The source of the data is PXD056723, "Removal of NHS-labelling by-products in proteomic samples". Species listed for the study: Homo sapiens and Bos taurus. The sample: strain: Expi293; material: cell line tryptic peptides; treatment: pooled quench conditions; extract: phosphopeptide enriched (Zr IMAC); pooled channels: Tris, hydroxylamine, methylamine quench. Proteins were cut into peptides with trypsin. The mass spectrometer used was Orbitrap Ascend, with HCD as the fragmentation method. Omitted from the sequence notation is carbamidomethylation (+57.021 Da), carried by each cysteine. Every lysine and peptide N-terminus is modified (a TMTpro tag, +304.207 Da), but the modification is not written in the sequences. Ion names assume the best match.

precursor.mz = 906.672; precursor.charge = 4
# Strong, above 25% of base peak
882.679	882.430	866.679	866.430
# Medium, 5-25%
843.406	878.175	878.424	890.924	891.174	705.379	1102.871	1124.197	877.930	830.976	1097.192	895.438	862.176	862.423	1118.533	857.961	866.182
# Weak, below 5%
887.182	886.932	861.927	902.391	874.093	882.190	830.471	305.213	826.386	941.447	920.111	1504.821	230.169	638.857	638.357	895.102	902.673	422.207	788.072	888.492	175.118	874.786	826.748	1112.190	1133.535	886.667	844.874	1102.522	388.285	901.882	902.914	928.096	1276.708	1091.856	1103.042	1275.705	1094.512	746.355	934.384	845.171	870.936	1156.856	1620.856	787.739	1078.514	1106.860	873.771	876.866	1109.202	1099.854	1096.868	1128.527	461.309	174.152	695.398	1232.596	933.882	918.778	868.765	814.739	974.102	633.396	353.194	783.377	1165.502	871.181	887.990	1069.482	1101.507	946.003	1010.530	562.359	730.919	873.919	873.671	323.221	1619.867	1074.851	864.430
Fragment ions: 843.406 = y7; 705.379 = b3; 830.976 = y12(2+)+i; 830.471 = y12(2+); 305.213 = intact tag; 826.386 = y7-NH3; 638.857 = y8(2+)+i; 638.357 = y8(2+); 422.207 = y7(2+); 788.072 = y18(3+)+i; 888.492 = y13(2+)+i; 175.118 = y1; 1276.708 = y8+i; 1103.042 = y17(2+); 1275.705 = y8; 746.355 = y6; 934.384 = b13-H3PO4(2+)+i; 787.739 = y18(3+); 461.309 = b1; 933.882 = b13-H3PO4(2+); 353.194 = b3(2+); 1165.502 = b7-H3PO4; 887.990 = y13(2+); 562.359 = a2
Shortlist:
  REDS[Phospho]M[Oxidation]EDRGEEDDSLAIKPPQQMSR (probable, 90%)
PTMs: phosphorylation on S4 and oxidation on M5
Chemical formula: C132[13C]14H242N39[15N]4O57PS2
Explained intensity: 16%
Observed mass: 3622.659 Da